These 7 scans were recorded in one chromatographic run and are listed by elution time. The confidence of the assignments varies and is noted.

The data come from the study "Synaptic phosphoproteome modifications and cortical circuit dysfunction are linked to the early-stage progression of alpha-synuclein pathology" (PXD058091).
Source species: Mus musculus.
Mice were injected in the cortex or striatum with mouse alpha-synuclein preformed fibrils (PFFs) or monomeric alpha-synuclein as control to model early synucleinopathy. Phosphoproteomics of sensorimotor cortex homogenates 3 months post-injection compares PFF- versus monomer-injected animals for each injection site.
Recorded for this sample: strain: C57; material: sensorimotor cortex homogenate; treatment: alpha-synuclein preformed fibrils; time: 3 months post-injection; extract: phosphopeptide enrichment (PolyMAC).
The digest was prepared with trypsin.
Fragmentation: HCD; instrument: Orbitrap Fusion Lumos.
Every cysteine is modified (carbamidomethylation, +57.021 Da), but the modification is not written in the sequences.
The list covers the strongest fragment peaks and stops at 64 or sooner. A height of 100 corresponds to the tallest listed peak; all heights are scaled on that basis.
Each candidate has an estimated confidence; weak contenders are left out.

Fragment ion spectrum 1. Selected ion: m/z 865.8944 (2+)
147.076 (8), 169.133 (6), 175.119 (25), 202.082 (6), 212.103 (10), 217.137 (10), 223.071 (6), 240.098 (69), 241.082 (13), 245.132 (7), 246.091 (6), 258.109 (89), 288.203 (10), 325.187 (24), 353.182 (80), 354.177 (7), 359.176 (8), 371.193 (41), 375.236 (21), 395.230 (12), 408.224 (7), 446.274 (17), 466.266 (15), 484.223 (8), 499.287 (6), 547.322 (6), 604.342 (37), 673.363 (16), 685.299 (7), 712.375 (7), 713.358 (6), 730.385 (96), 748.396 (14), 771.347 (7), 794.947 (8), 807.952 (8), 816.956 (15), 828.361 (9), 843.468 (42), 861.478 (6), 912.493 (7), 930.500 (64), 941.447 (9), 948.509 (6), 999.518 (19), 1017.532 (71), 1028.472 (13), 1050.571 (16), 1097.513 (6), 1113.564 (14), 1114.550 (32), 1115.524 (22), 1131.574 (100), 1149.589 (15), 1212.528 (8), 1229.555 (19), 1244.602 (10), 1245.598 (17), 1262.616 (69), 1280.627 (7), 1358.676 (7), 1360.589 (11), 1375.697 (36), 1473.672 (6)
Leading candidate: EQLMNSSLGS[+79.9663]GTASLR
Probability: 0.99
Precursor mass error: +2.1 ppm
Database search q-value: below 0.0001
Precursor neutral mass: 1729.774 Da
Matched peaks:
147.076 8 unassigned
169.133 6 unassigned
175.119 25 y1
202.082 6 NS internal
212.103 10 unassigned
217.137 10 LM-CO internal
223.071 6 unassigned
240.098 69 b2-H2O
241.082 13 b2-NH3
245.132 7 LM internal
246.091 6 MN internal
258.109 89 b2
288.203 10 y2
325.187 24 unassigned
353.182 80 b3-H2O
354.177 7 unassigned
359.176 8 LMN internal
371.193 41 b3
375.236 21 y3
395.230 12 unassigned
408.224 7 unassigned
446.274 17 y4
466.266 15 unassigned
484.223 8 b4-H2O
499.287 6 unassigned
547.322 6 y5
604.342 37 y6
673.363 16 y7-H3PO4
685.299 7 b6-H2O
712.375 7 unassigned
713.358 6 unassigned
730.385 96 y8-H3PO4
748.396 14 unassigned
771.347 7 y7
794.947 8 unassigned
807.952 8 unassigned
816.956 15 unassigned
828.361 9 y8
843.468 42 y9-H3PO4
861.478 6 unassigned
912.493 7 unassigned
930.500 64 y10-H3PO4
941.447 9 y9
948.509 6 unassigned
999.518 19 unassigned
1017.532 71 y11-H3PO4
1028.472 13 y10
1050.571 16 unassigned
1097.513 6 unassigned
1113.564 14 unassigned
1114.550 32 unassigned
1115.524 22 unassigned
1131.574 100 y12-H3PO4
1149.589 15 unassigned
1212.528 8 y12-NH3
1229.555 19 y12
1244.602 10 unassigned
1245.598 17 unassigned
1262.616 69 y13-H3PO4
1280.627 7 unassigned
1358.676 7 unassigned
1360.589 11 y13
1375.697 36 y14-H3PO4
1473.672 6 y14

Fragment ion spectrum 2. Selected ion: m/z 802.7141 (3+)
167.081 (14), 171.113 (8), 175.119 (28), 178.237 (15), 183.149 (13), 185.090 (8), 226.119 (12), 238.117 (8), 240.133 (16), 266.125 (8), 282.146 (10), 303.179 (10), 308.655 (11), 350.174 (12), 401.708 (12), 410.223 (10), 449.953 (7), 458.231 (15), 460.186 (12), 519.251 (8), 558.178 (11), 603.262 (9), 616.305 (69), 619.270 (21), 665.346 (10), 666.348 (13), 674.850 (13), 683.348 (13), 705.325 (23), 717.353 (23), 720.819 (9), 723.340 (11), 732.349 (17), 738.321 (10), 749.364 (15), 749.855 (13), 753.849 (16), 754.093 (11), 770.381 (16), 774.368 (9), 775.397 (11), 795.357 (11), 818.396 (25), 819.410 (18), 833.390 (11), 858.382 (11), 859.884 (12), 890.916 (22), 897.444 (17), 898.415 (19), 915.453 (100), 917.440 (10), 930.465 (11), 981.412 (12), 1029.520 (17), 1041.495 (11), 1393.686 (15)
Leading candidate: ETDKYIKEFGS[+79.9663]LPTTPSEQR
Probability: 0.50
Runners-up: ET[+79.9663]DKYIKEFGSLPTTPSEQR (0.40)
Precursor neutral mass: 2405.120 Da
Matched peaks for the leading candidate:
167.081 14 PS-H2O internal
171.113 8 unassigned
175.119 28 y1
178.237 15 unassigned
183.149 13 unassigned
185.090 8 PS internal
226.119 12 unassigned
238.117 8 unassigned
240.133 16 unassigned
266.125 8 unassigned
282.146 10 unassigned
303.179 10 y2
308.655 11 y5++
350.174 12 y6-H2O++
401.708 12 unassigned
410.223 10 unassigned
449.953 7 unassigned
458.231 15 y8++
460.186 12 unassigned
519.251 8 y4
558.178 11 unassigned
603.262 9 unassigned
616.305 69 y5
619.270 21 b5-H2O
665.346 10 unassigned
666.348 13 unassigned
674.850 13 unassigned
683.348 13 unassigned
705.325 23 unassigned
717.353 23 y6
720.819 9 unassigned
723.340 11 unassigned
732.349 17 b6-H2O
738.321 10 unassigned
749.364 15 unassigned
749.855 13 unassigned
753.849 16 unassigned
754.093 11 unassigned
770.381 16 unassigned
774.368 9 unassigned
775.397 11 unassigned
795.357 11 unassigned
818.396 25 y7
819.410 18 unassigned
833.390 11 unassigned
858.382 11 unassigned
859.884 12 unassigned
890.916 22 unassigned
897.444 17 y8-H2O
898.415 19 unassigned
915.453 100 y8
917.440 10 unassigned
930.465 11 unassigned
981.412 12 unassigned
1029.520 17 unassigned
1041.495 11 unassigned
1393.686 15 b12-H3PO4

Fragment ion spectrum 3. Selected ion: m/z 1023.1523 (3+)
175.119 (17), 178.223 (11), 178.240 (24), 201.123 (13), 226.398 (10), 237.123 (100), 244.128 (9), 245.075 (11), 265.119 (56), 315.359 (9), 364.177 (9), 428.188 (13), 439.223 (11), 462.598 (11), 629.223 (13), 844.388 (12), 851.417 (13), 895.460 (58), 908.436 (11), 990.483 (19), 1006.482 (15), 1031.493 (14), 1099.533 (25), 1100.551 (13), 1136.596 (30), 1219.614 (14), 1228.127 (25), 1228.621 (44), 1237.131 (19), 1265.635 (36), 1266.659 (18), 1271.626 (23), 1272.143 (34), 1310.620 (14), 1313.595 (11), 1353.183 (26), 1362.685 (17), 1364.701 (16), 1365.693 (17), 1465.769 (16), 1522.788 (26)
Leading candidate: TYYS[+79.9663]PVYRSPNHGTVELQGSQTALYR
Probability: 0.45
Runners-up: TYYSPVYRS[+79.9663]PNHGTVELQGSQTALYR (0.40)
Precursor neutral mass: 3066.435 Da
Matched peaks for the leading candidate:
175.119 17 y1
178.223 11 unassigned
178.240 24 unassigned
201.123 13 TV internal
226.398 10 unassigned
237.123 100 a2
244.128 9 unassigned
245.075 11 unassigned
265.119 56 b2
315.359 9 unassigned
364.177 9 unassigned
428.188 13 b3
439.223 11 y8-H2O++
462.598 11 unassigned
629.223 13 unassigned
844.388 12 unassigned
851.417 13 unassigned
895.460 58 y8
908.436 11 unassigned
990.483 19 p-H3PO4+++
1006.482 15 y9-NH3
1031.493 14 unassigned
1099.533 25 b9-H3PO4
1100.551 13 unassigned
1136.596 30 y10
1219.614 14 unassigned
1228.127 25 y22-H2O++
1228.621 44 y22-NH3++
1237.131 19 y22++
1265.635 36 y11
1266.659 18 unassigned
1271.626 23 y23-H3PO4++
1272.143 34 unassigned
1310.620 14 b11-H3PO4
1313.595 11 unassigned
1353.183 26 y24-H3PO4++
1362.685 17 unassigned
1364.701 16 y12
1365.693 17 unassigned
1465.769 16 y13
1522.788 26 y14

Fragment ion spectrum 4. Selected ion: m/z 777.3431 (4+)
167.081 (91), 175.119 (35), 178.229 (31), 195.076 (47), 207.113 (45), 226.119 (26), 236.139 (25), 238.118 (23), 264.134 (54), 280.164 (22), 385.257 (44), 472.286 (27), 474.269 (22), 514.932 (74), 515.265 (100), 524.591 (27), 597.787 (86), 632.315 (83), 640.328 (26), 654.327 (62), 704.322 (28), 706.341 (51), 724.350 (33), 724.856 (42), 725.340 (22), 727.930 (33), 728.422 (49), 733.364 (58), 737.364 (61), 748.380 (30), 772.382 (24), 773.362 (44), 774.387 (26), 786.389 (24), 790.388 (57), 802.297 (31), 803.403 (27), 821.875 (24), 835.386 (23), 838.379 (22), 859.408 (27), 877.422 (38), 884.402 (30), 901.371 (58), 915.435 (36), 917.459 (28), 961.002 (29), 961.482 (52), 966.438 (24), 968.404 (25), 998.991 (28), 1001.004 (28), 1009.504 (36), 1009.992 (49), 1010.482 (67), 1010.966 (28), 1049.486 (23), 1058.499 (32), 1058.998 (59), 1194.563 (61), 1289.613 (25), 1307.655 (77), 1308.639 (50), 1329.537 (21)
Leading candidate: KYS[+79.9663]DVEVPASVTGHSFASDGDSGTCSPLR
Probability: 0.90
Precursor mass error: +1.5 ppm
Precursor neutral mass: 3105.343 Da
Matched peaks:
167.081 91 unassigned
175.119 35 y1
178.229 31 unassigned
195.076 47 unassigned
207.113 45 unassigned
226.119 26 unassigned
236.139 25 unassigned
238.118 23 unassigned
264.134 54 unassigned
280.164 22 unassigned
385.257 44 y3
472.286 27 y4
474.269 22 unassigned
514.932 74 unassigned
515.265 100 unassigned
524.591 27 unassigned
597.787 86 unassigned
632.315 83 y5
640.328 26 unassigned
654.327 62 unassigned
704.322 28 b6-H3PO4
706.341 51 unassigned
724.350 33 unassigned
724.856 42 unassigned
725.340 22 unassigned
727.930 33 unassigned
728.422 49 unassigned
733.364 58 y6
737.364 61 unassigned
748.380 30 unassigned
772.382 24 y7-H2O
773.362 44 y7-NH3
774.387 26 unassigned
786.389 24 unassigned
790.388 57 y7
802.297 31 b6
803.403 27 b7-H3PO4
821.875 24 unassigned
835.386 23 unassigned
838.379 22 unassigned
859.408 27 y8-H2O
877.422 38 y8
884.402 30 b16-NH3++
901.371 58 b7
915.435 36 unassigned
917.459 28 unassigned
961.002 29 unassigned
961.482 52 unassigned
966.438 24 unassigned
968.404 25 unassigned
998.991 28 unassigned
1001.004 28 unassigned
1009.504 36 unassigned
1009.992 49 unassigned
1010.482 67 unassigned
1010.966 28 unassigned
1049.486 23 y10
1058.499 32 b10-H3PO4
1058.998 59 unassigned
1194.563 61 unassigned
1289.613 25 unassigned
1307.655 77 unassigned
1308.639 50 unassigned
1329.537 21 unassigned

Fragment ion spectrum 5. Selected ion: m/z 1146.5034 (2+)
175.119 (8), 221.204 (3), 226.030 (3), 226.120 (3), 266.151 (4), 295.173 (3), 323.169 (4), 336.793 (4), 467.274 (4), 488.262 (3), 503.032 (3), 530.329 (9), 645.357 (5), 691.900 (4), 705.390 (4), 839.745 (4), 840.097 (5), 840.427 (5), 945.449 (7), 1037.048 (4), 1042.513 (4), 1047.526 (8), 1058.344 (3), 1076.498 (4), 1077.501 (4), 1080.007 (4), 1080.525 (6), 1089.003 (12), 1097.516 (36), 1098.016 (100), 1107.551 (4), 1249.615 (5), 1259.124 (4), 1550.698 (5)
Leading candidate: RQLS[+79.9663]FSEDSDLSSDDILER
Probability: 0.55
Runners-up: RQLSFS[+79.9663]EDSDLSSDDILER (0.25); RQLSFSEDS[+79.9663]DLSSDDILER (0.05)
Precursor neutral mass: 2290.992 Da
Matched peaks for the leading candidate:
175.119 8 y1
221.204 3 unassigned
226.030 3 unassigned
226.120 3 unassigned
266.151 4 unassigned
295.173 3 unassigned
323.169 4 unassigned
336.793 4 unassigned
467.274 4 b4-H3PO4
488.262 3 unassigned
503.032 3 unassigned
530.329 9 y4
645.357 5 y5
691.900 4 unassigned
705.390 4 unassigned
839.745 4 unassigned
840.097 5 unassigned
840.427 5 unassigned
945.449 7 b8-H3PO4
1037.048 4 unassigned
1042.513 4 unassigned
1047.526 8 y9
1058.344 3 unassigned
1076.498 4 unassigned
1077.501 4 unassigned
1080.007 4 unassigned
1080.525 6 unassigned
1089.003 12 unassigned
1097.516 36 p-H3PO4++
1098.016 100 unassigned
1107.551 4 unassigned
1249.615 5 unassigned
1259.124 4 unassigned
1550.698 5 unassigned

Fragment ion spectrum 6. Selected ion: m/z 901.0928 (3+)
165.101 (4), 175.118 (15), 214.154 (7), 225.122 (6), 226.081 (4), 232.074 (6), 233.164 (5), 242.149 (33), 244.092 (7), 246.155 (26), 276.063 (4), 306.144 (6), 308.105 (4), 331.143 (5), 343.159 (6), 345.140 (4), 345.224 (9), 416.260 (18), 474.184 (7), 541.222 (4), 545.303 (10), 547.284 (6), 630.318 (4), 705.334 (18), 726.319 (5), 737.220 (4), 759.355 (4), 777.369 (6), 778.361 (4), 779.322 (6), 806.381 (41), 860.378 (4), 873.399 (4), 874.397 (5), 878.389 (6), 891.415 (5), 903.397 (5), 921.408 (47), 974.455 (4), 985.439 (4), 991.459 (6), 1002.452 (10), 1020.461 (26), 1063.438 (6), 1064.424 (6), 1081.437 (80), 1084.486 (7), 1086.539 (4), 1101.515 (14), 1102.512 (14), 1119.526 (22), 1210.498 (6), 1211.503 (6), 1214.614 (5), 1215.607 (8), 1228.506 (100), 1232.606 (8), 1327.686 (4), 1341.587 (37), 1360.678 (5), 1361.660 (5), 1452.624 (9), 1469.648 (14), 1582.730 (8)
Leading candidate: LQTGFTENEVLQIFCDTCEAVAR
Probability: 0.99
Precursor mass error: +1.6 ppm
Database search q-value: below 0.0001
Precursor neutral mass: 2700.257 Da
Matched peaks:
165.101 4 unassigned
175.118 15 y1
214.154 7 a2
225.122 6 b2-NH3
226.081 4 EN-H2O internal
232.074 6 unassigned
233.164 5 unassigned
242.149 33 b2
244.092 7 EN internal
246.155 26 y2
276.063 4 CD internal
306.144 6 TGF internal
308.105 4 FC internal
331.143 5 unassigned
343.159 6 NEV internal
345.140 4 TEN internal
345.224 9 y3
416.260 18 y4
474.184 7 TENE internal
541.222 4 y9++
545.303 10 y5
547.284 6 b5
630.318 4 b6-H2O
705.334 18 y6
726.319 5 y12-H2O++
737.220 4 unassigned
759.355 4 unassigned
777.369 6 b7
778.361 4 unassigned
779.322 6 unassigned
806.381 41 y7
860.378 4 unassigned
873.399 4 b8-H2O
874.397 5 b8-NH3
878.389 6 unassigned
891.415 5 b8
903.397 5 y8-H2O
921.408 47 y8
974.455 4 unassigned
985.439 4 unassigned
991.459 6 unassigned
1002.452 10 b9-H2O
1020.461 26 b9
1063.438 6 unassigned
1064.424 6 unassigned
1081.437 80 y9
1084.486 7 unassigned
1086.539 4 unassigned
1101.515 14 b10-H2O
1102.512 14 b10-NH3
1119.526 22 b10
1210.498 6 y10-H2O
1211.503 6 y10-H2O isotope
1214.614 5 unassigned
1215.607 8 unassigned
1228.506 100 y10
1232.606 8 b11
1327.686 4 unassigned
1341.587 37 y11
1360.678 5 b12
1361.660 5 unassigned
1452.624 9 y12-NH3
1469.648 14 y12
1582.730 8 y13

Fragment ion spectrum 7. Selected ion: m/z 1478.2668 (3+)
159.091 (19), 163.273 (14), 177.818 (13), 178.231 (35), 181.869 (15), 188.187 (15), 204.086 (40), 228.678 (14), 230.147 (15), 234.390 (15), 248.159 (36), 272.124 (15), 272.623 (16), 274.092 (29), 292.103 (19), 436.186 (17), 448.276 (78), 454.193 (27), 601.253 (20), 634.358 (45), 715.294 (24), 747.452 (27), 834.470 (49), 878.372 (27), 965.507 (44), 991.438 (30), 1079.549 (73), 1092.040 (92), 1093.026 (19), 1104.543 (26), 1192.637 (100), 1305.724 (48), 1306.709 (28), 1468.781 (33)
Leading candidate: AAEEEDS[+79.9663]QNQHDDSSSDSGT[+79.9663]PSGPDFNYILNMSLWSLTK
Probability: 0.05
Runners-up: AAEEEDSQNQHDDS[+79.9663]SSDSGT[+79.9663]PSGPDFNYILNMSLWSLTK (0.05); AAEEEDS[+79.9663]QNQHDDS[+79.9663]SSDSGTPSGPDFNYILNMSLWSLTK (0.05); AAEEEDS[+79.9663]QNQHDDSS[+79.9663]SDSGTPSGPDFNYILNMSLWSLTK (0.05)
Precursor neutral mass: 4431.779 Da
Matched peaks for the leading candidate:
159.091 19 immonium W
163.273 14 unassigned
177.818 13 unassigned
178.231 35 unassigned
181.869 15 unassigned
188.187 15 unassigned
204.086 40 unassigned
228.678 14 unassigned
230.147 15 y2-H2O
234.390 15 unassigned
248.159 36 y2
272.124 15 b3
272.623 16 unassigned
274.092 29 unassigned
292.103 19 unassigned
436.186 17 unassigned
448.276 78 y4
454.193 27 PSGPD internal
601.253 20 unassigned
634.358 45 y5
715.294 24 unassigned
747.452 27 unassigned
834.470 49 y7
878.372 27 unassigned
965.507 44 y8
991.438 30 unassigned
1079.549 73 y9
1092.040 92 y19++
1093.026 19 unassigned
1104.543 26 unassigned
1192.637 100 y10
1305.724 48 y11
1306.709 28 unassigned
1468.781 33 y12